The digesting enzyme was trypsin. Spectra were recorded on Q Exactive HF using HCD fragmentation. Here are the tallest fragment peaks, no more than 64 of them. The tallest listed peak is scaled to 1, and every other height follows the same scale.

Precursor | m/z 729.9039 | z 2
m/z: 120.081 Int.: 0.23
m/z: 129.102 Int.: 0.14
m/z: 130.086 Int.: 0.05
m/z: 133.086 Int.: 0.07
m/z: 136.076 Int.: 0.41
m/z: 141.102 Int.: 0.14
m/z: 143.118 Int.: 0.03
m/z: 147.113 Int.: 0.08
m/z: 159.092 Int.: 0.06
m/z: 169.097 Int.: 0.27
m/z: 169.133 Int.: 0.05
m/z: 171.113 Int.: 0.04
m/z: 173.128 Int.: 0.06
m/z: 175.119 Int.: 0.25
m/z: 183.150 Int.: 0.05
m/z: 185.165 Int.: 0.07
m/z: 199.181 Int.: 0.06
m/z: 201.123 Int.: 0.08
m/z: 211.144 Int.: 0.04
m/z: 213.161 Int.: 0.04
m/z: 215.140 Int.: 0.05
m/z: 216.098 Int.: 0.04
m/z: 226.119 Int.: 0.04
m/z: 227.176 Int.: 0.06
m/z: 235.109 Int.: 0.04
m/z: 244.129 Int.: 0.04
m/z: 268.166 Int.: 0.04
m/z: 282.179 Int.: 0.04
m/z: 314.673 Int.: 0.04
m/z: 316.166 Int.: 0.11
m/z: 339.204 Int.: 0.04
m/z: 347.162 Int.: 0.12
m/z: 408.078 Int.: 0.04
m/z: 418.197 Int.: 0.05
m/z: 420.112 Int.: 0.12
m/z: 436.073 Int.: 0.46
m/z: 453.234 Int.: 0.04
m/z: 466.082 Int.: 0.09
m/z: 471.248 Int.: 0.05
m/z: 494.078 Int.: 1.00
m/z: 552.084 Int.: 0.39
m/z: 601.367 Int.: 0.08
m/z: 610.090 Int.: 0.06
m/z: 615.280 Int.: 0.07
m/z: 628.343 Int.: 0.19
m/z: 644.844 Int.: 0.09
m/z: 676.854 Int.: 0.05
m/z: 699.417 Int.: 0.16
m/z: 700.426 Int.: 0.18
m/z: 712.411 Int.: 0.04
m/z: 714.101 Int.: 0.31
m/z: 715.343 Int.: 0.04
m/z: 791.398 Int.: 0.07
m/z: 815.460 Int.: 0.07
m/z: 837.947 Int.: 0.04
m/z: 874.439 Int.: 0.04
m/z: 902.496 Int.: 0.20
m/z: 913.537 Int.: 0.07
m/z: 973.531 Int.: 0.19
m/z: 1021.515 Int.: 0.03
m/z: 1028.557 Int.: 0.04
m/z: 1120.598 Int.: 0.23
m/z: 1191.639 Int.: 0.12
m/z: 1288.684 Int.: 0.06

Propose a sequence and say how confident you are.
VAPAFASDVAELLR
Assignment confidence: 99%

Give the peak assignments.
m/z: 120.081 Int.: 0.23 [immonium F]
m/z: 129.102 Int.: 0.14 [?]
m/z: 130.086 Int.: 0.05 [?]
m/z: 133.086 Int.: 0.07 [?]
m/z: 136.076 Int.: 0.41 [?]
m/z: 141.102 Int.: 0.14 [?]
m/z: 143.118 Int.: 0.03 [a2]
m/z: 147.113 Int.: 0.08 [?]
m/z: 159.092 Int.: 0.06 [?]
m/z: 169.097 Int.: 0.27 [?]
m/z: 169.133 Int.: 0.05 [?]
m/z: 171.113 Int.: 0.04 [b2]
m/z: 173.128 Int.: 0.06 [?]
m/z: 175.119 Int.: 0.25 [y1]
m/z: 183.150 Int.: 0.05 [?]
m/z: 185.165 Int.: 0.07 [?]
m/z: 199.181 Int.: 0.06 [?]
m/z: 201.123 Int.: 0.08 [?]
m/z: 211.144 Int.: 0.04 [?]
m/z: 213.161 Int.: 0.04 [?]
m/z: 215.140 Int.: 0.05 [?]
m/z: 216.098 Int.: 0.04 [?]
m/z: 226.119 Int.: 0.04 [?]
m/z: 227.176 Int.: 0.06 [?]
m/z: 235.109 Int.: 0.04 [?]
m/z: 244.129 Int.: 0.04 [?]
m/z: 268.166 Int.: 0.04 [b3]
m/z: 282.179 Int.: 0.04 [?]
m/z: 314.673 Int.: 0.04 [?]
m/z: 316.166 Int.: 0.11 [internal PAF]
m/z: 339.204 Int.: 0.04 [b4]
m/z: 347.162 Int.: 0.12 [?]
m/z: 408.078 Int.: 0.04 [?]
m/z: 418.197 Int.: 0.05 [?]
m/z: 420.112 Int.: 0.12 [?]
m/z: 436.073 Int.: 0.46 [?]
m/z: 453.234 Int.: 0.04 [?]
m/z: 466.082 Int.: 0.09 [?]
m/z: 471.248 Int.: 0.05 [?]
m/z: 494.078 Int.: 1.00 [?]
m/z: 552.084 Int.: 0.39 [?]
m/z: 601.367 Int.: 0.08 [y5]
m/z: 610.090 Int.: 0.06 [?]
m/z: 615.280 Int.: 0.07 [?]
m/z: 628.343 Int.: 0.19 [?]
m/z: 644.844 Int.: 0.09 [y12++]
m/z: 676.854 Int.: 0.05 [?]
m/z: 699.417 Int.: 0.16 [?]
m/z: 700.426 Int.: 0.18 [y6]
m/z: 712.411 Int.: 0.04 [?]
m/z: 714.101 Int.: 0.31 [?]
m/z: 715.343 Int.: 0.04 [?]
m/z: 791.398 Int.: 0.07 [?]
m/z: 815.460 Int.: 0.07 [y7]
m/z: 837.947 Int.: 0.04 [?]
m/z: 874.439 Int.: 0.04 [?]
m/z: 902.496 Int.: 0.20 [y8]
m/z: 913.537 Int.: 0.07 [?]
m/z: 973.531 Int.: 0.19 [y9]
m/z: 1021.515 Int.: 0.03 [?]
m/z: 1028.557 Int.: 0.04 [?]
m/z: 1120.598 Int.: 0.23 [y10]
m/z: 1191.639 Int.: 0.12 [y11]
m/z: 1288.684 Int.: 0.06 [y12]

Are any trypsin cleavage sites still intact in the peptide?
There are none.